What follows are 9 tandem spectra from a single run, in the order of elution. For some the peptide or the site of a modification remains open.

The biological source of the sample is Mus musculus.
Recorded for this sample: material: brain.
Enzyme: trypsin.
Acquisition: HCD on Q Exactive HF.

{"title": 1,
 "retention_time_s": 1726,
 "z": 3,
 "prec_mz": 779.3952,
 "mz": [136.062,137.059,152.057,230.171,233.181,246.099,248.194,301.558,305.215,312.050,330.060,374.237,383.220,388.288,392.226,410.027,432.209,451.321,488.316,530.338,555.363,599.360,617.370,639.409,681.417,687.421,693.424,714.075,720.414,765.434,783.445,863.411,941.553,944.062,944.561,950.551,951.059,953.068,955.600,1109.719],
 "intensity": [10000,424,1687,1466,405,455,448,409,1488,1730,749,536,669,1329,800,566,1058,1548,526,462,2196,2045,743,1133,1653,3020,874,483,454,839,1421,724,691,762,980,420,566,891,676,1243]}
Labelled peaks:
- y1, 451.321
- y4, 1109.719
- y4 2+, 555.363
- y6 2+, 639.409
- b2-H3PO4, 530.338
- whole tag, 305.215
Sequences that fit:
  (tmtpro)-S(ph)RS(ph)PS(ph)PAPEK(tmtpro)K(tmtpro) (70%)
  other (30%)

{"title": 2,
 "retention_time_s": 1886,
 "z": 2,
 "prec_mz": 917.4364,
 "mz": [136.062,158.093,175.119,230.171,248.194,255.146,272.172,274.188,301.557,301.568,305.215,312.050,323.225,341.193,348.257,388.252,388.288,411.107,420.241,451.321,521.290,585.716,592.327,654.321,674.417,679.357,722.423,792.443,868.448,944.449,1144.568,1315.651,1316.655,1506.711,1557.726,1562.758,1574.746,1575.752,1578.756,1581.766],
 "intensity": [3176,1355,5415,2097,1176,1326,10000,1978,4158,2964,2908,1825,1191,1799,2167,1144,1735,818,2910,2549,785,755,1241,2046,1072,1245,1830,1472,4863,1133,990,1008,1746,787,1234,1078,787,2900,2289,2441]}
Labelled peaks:
- y1, 175.119
- y2, 272.172
- b1, 420.241
- b2, 521.290
- b3, 592.327
- b4, 679.357
- b5, 792.443
- y1-NH3, 158.093
- y2-NH3, 255.146
- y3-H3PO4, 341.193
- y6-H3PO4, 654.321
- y13-H3PO4, 1315.651
- whole tag, 305.215
- y13-H3PO4 isotope, 1316.655
Sequences that fit:
  (tmtpro)-DTASLSTTPSES(ph)PR isolated at M+1 (95%)
Calculated mass: 1831.8525 Da; Matched intensity: 42%

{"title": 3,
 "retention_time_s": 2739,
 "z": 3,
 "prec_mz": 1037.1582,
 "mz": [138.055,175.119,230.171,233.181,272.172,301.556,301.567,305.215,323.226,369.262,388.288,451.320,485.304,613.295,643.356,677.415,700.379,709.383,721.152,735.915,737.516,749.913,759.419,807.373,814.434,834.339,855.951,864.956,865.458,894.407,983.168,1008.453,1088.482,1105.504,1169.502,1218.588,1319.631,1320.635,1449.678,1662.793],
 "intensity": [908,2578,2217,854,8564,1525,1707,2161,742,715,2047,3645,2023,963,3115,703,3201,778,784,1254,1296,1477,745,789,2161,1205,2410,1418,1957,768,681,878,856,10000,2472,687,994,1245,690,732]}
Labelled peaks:
- y1, 175.119
- y2, 272.172
- y10, 1169.502
- b1, 737.516
- b1 2+, 369.262
- y5-CH4SO, 613.295
- y7-CH4SO, 807.373
- y8-CH4SO, 894.407
- y9-CH4SO, 1008.453
- y10-CH4SO, 1105.504
- y11-CH4SO, 1218.588
- y12-CH4SO, 1319.631
- b3-H3PO4 2+, 485.304
- b6-H3PO4 2+, 643.356
- b7-H3PO4 2+, 700.379
- b8-H3PO4 2+, 749.913
- b9-H3PO4 2+, 814.434
- b10-H3PO4 2+, 864.956
- whole tag, 305.215
- b10-H3PO4 2+ isotope, 865.458
- y12-CH4SO isotope, 1320.635
Sequences that fit:
  (tmtpro)-K(tmtpro)YS(ph)NSDNVETIPNSGHM(ox)EEPR isolated at M+1 (90%)
  (tmtpro)-K(tmtpro)YSNS(ph)DNVETIPNSGHM(ox)EEPR isolated at M+1 (10%)
Calculated mass: 3107.4516 Da; Matched intensity: 67%

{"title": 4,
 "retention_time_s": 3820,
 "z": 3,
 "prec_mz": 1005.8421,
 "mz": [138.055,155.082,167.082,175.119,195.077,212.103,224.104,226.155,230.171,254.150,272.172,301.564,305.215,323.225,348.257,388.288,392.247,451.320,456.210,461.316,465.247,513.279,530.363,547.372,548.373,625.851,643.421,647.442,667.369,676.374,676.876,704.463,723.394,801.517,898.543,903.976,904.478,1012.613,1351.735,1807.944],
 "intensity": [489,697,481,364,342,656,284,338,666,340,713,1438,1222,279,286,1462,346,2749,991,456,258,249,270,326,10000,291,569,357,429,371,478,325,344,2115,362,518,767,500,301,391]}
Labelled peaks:
- y1, 451.320
- y2, 548.373
- y3, 647.442
- y4, 704.463
- y5, 801.517
- y7, 1012.613
- b1, 461.316
- y2-H2O, 530.363
- y11-H2O 2+, 676.876
- b3-H3PO4, 643.421
- b3-H2O, 723.394
- PG internal, 155.082
- PN internal, 212.103
- PGV internal, 254.150
- PGSVD internal, 456.210
- PNPGV internal, 465.247
- whole tag, 305.215
Sequences that fit:
  (tmtpro)-RLS(ph)SVSHSQT(ph)PGSVDPNPGVPK(tmtpro) isolated at M+1 (15%)
  (tmtpro)-RLSSVSHSQT(ph)PGS(ph)VDPNPGVPK(tmtpro) isolated at M+1 (10%)
  (tmtpro)-RLS(ph)SVSHSQTPGS(ph)VDPNPGVPK(tmtpro) isolated at M+1 (10%)
  (tmtpro)-RLS(ph)SVS(ph)HSQTPGSVDPNPGVPK(tmtpro) isolated at M+1 (5%)
  other (60%)

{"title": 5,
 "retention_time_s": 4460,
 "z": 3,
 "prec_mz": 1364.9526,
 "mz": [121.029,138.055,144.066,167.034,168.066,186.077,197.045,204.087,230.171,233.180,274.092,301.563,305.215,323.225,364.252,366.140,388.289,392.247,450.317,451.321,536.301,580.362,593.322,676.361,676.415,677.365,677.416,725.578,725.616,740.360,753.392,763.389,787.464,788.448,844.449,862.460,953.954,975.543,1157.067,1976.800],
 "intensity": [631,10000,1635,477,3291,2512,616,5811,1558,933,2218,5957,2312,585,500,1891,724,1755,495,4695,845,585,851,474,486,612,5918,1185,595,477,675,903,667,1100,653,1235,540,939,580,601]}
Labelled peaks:
- y1, 451.321
- y2, 580.362
- y3, 677.416
- b1, 392.247
- b3, 536.301
- b4, 593.322
- b5, 740.360
- y4-H2O, 787.464
- y4-NH3, 788.448
- b5-CH4SO, 676.361
- a1, 364.252
- whole tag, 305.215
- b5-CH4SO isotope, 677.365
Sequences that fit:
  (tmtpro)-SGSGM(ox)S(ph)VISSSSVDQRLPEEPSS(ph)EDEQQPEK(tmtpro) isolated at M+2 (10%)
  (tmtpro)-SGSGM(ox)S(ph)VISSSSVDQRLPEEPS(ph)SEDEQQPEK(tmtpro) isolated at M+2 (10%)
  (tmtpro)-SGSGM(ox)S(ph)VISS(ph)SSVDQRLPEEPSSEDEQQPEK(tmtpro) isolated at M+2 (5%)
  (tmtpro)-SGSGM(ox)S(ph)VISSSS(ph)VDQRLPEEPSSEDEQQPEK(tmtpro) isolated at M+2 (5%)
  other (70%)

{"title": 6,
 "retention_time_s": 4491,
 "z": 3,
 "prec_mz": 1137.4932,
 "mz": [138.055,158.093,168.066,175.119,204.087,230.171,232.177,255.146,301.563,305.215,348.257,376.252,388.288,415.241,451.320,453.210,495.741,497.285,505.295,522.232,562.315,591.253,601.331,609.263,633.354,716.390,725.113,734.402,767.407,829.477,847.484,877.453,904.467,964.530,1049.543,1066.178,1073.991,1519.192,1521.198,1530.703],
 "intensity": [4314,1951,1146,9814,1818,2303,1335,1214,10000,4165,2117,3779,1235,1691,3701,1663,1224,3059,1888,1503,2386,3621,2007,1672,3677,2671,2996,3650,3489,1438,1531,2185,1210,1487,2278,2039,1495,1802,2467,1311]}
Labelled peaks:
- y1, 175.119
- y3, 453.210
- b1, 376.252
- b2, 505.295
- b3, 562.315
- b4, 633.354
- b5, 734.402
- b6, 847.484
- b8, 1049.543
- y1-NH3, 158.093
- y4-H3PO4, 522.232
- y5-H3PO4, 609.263
- b5-H2O, 716.390
- b6-H2O, 829.477
- a1, 348.257
- whole tag, 305.215
Sequences that fit:
  (tmtpro)-AEGATLSN(deam)ATGAVESTSQAGDRGS(ph)VSS(ph)YDR isolated at M+1 (75%)
  (tmtpro)-AEGATLS(ph)NATGAVESTSQAGDRGSVSS(ph)YDR isolated at M+2 (5%)
  other (20%)

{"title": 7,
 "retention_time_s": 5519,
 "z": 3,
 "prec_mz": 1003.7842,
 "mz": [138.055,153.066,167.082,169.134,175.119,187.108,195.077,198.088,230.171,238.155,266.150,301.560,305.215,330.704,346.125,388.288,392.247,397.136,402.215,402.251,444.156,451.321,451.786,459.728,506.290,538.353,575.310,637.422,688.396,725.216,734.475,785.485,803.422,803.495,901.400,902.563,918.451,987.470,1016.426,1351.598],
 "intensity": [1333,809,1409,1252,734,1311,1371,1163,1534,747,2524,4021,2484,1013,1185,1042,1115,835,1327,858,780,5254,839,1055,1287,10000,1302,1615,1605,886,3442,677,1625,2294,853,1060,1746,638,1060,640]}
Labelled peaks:
- y1, 451.321
- y2, 538.353
- y3, 637.422
- y4, 734.475
- b1, 392.247
- b2, 506.290
- b5, 901.400
- b6, 1016.426
- y5-H3PO4, 803.495
- y5-H3PO4 2+, 402.251
- y6-H3PO4, 902.563
- y6-H3PO4 2+, 451.786
- b3-H3PO4, 575.310
- b4-H3PO4, 688.396
- b5-H3PO4, 803.422
- b6-H3PO4, 918.451
- VS internal, 187.108
- TED internal, 346.125
- whole tag, 305.215
Sequences that fit:
  (tmtpro)-SNS(ph)LDDSTEDVQSMDVS(ph)PVSK(tmtpro) isolated at M+1 (99%)
Calculated mass: 3007.3268 Da; Matched intensity: 61%

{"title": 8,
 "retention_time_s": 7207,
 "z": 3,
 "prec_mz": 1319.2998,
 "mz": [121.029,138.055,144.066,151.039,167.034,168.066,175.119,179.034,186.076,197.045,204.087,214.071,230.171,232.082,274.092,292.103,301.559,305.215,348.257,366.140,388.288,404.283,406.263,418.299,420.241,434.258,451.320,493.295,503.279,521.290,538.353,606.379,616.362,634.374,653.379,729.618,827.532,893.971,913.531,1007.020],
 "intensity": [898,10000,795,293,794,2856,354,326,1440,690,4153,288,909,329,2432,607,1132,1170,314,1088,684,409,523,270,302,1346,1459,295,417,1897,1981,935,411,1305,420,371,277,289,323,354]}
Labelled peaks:
- y1, 451.320
- y2, 538.353
- y3, 653.379
- y5, 913.531
- b1, 434.258
- b2, 521.290
- b3, 634.374
- b2-H2O, 503.279
- b3-H2O, 616.362
- a1, 406.263
- a2, 493.295
- a3, 606.379
- whole tag, 305.215
Sequences that fit:
  (tmtpro)-ESLPS(ph)TVSANSLYEPEGERQES(ph)SVFLDSK(tmtpro) isolated at M+2 (10%)
  (tmtpro)-ESLPS(ph)TVSANSLYEPEGERQESS(ph)VFLDSK(tmtpro) isolated at M+2 (10%)
  (tmtpro)-ESLPS(ph)TVSANS(ph)LYEPEGERQESSVFLDSK(tmtpro) isolated at M+2 (5%)
  (tmtpro)-ESLPS(ph)TVS(ph)ANSLYEPEGERQESSVFLDSK(tmtpro) isolated at M+2 (5%)
  other (70%)

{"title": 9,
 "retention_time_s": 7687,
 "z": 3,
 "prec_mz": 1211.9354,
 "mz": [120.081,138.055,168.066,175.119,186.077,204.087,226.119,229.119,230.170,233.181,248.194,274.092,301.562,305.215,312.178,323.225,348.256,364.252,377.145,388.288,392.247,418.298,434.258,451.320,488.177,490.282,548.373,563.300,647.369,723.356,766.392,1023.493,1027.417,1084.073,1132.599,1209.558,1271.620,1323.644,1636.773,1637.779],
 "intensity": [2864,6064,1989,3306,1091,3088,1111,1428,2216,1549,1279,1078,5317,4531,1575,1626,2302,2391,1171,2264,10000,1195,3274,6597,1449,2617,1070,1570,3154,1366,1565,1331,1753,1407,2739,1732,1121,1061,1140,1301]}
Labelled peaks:
- y1, 175.119
- y4, 490.282
- y6, 766.392
- y8, 1023.493
- y10, 1209.558
- y13, 1636.773
- b1, 392.247
- b4, 647.369
- b12-H3PO4, 1271.620
- a1, 364.252
- PAG internal, 226.119
- imm F, 120.081
- whole tag, 305.215
- y13 isotope, 1637.779
Sequences that fit:
  (tmtpro)-SPGTPAGEGSGS(ph)PPK(tmtpro)WQIGEQEFEALMR isolated at M+2 (55%)
  (tmtpro)-SPGTPAGEGS(ph)GSPPK(tmtpro)WQIGEQEFEALMR isolated at M+2 (25%)
  (tmtpro)-SPGT(ph)PAGEGSGSPPK(tmtpro)WQIGEQEFEALMR isolated at M+2 (5%)